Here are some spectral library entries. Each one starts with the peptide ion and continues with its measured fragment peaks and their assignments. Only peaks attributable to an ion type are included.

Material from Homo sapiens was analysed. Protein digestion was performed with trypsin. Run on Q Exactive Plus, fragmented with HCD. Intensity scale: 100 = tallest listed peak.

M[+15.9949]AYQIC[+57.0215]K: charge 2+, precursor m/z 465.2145
129.102;89.0 = y1-18
130.086;52.3 = y1-17
133.043;24.2 = Imm-C(cam)
136.075;38.7 = Imm-Y
147.113;100.0 = y1
191.085;30.2 = a2
289.131;10.1 = y2-18
307.142;38.2 = y2
420.226;19.0 = y3
433.217;30.8 = p-64(2+)
531.263;19.6 = y4-17
548.282;12.4 = y4
711.352;28.4 = y5
782.389;13.5 = y6
Chance of being right: 99%

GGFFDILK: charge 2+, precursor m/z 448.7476
115.050;8.8 = b2
120.081;100.0 = Imm-F
121.086;6.9 = Imm-F M+1
129.103;13.3 = y1-18
130.087;8.0 = y1-17
147.113;10.8 = y1
260.198;11.3 = y2
488.309;10.8 = y4
635.374;39.5 = y5
782.442;9.2 = y6
Chance of being right: 99%